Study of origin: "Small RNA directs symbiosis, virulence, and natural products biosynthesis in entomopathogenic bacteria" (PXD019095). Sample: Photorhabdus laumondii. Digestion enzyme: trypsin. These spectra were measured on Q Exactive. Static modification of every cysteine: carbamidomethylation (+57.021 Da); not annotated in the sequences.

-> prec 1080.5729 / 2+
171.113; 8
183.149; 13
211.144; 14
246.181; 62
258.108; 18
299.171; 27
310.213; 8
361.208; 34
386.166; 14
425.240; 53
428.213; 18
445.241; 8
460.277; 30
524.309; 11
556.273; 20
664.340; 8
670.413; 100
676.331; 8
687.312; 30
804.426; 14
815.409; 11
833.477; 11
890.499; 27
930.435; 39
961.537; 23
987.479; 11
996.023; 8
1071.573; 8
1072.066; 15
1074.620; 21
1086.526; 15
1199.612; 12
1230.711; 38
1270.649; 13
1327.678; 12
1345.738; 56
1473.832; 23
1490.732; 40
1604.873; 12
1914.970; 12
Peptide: GIQEQMKN(+0.98)GVLAGYPIVDVK, probability 99%
Formula: C96H158N24O30S | Calculated mass: 2159.1296 Da | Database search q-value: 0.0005 | Organism: Photorhabdus laumondii | Order not fixed by the main ion series: G1-I2, G9-V10, P15-I16, V19-K20
Fragment matches:
246.18 y2
361.21 y3
460.28 y4
670.41 y6
833.48 y7
890.50 y8
961.54 y9
1074.62 y10
1230.71 y12
1345.74 y13
1473.83 y14
1604.87 y15
171.11 b2
299.17 b3
428.21 b4
556.27 b5
687.31 b6
815.41 b7
930.44 b8
1086.53 b10
1199.61 b11
1270.65 b12
1327.68 b13
664.34 b13++
1490.73 b14
1914.97 b18
1071.57 p-H2O++
1072.07 p-NH3++
183.15 internal PI-CO
211.14 internal PI
258.11 internal QE
310.21 internal PIV
386.17 internal QEQ
425.24 internal PIVD
524.31 internal PIVDV